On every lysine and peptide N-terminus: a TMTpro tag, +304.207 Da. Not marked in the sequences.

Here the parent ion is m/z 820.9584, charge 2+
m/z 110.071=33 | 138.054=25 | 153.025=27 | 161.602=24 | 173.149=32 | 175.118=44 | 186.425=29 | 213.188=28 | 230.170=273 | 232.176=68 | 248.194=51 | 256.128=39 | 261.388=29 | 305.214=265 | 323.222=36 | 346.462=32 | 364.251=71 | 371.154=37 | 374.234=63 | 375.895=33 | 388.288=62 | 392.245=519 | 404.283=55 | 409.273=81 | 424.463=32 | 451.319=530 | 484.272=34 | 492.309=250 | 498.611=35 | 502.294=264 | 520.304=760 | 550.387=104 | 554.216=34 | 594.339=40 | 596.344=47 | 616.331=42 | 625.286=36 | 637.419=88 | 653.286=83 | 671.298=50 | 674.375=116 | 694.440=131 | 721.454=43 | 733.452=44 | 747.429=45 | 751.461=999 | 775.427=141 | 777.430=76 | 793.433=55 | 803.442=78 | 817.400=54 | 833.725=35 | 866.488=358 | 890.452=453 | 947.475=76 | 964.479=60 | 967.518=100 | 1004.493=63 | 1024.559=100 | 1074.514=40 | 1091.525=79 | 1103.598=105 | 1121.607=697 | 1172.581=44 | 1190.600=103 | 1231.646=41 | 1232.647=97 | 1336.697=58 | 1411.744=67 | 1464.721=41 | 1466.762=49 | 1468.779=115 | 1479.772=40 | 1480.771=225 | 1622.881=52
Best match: SQPGTN[+0.9840]GGSVK (99%)
PTMs: deamidation on N6
Chemical formula: C57[13C]14H119N15[15N]4O24
Intensity explained: 72%
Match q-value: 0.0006
Species: Mus musculus
Observed mass: 1639.902 Da
Fragment annotation:
  256.128 internal PGT
  305.214 cleaved tag
  364.251 a1
  371.154 internal PGTN[+0.9840]
  392.245 b1
  451.319 y1
  484.272 y7(2+)
  492.309 a2
  502.294 b2-H2O
  520.304 b2
  550.387 y2
  616.331 y10-H2O(2+)
  637.419 y3
  674.375 b4
  694.440 y4
  733.452 y5-H2O
  747.429 a5
  751.461 y5
  775.427 b5
  866.488 y6
  890.452 b6
  947.475 b7
  1004.493 b8
  1024.559 y8
  1091.525 b9
  1103.598 y9-H2O
  1121.607 y9
  1172.581 b10-H2O
  1190.600 b10
  1232.647 y10-NH3

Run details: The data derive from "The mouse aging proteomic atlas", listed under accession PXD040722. Organism(s): Mus musculus. Sample conditions: strain: C57BL/6J; genotype: wild type; mixed in run: ages 6, 15, 24 and 30 months. Protease used: trypsin. Note that the instrument was Orbitrap Fusion Lumos.